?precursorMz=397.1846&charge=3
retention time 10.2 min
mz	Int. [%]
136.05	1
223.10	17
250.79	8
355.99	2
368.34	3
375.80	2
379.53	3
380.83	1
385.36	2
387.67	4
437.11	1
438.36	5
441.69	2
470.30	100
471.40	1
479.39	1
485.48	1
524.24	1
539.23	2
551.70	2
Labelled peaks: y7++ 441.69, y8++ +G 470.30, b7++ 387.67, a2+ 223.10
Putative peptide: SYGM(+15.99)M(+15.99)DGIKR
Confidence in the match: 0.90
PTMs: oxidation on M4 and oxidation on M5
Elemental formula: C48H80N14O17S2
Calculated mass: 1188.5267 Da
Precursor mass error: +4.4 ppm
Intensity explained: 77%
Bonds covered: 3 of 9

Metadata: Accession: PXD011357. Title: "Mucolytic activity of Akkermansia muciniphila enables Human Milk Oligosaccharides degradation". Organism(s): Akkermansia muciniphila ATCC BAA-835. Sample conditions: strain: Muc T (ATCC BAA-835); material: cells; genotype: wild type; medium: basal medium with 0.5% purified mucin; time: 15 h. The digestion used trypsin. The mass spectrometer used was LTQ Orbitrap, with CID as the fragmentation method. Fragment tolerance: 0.5 m/z.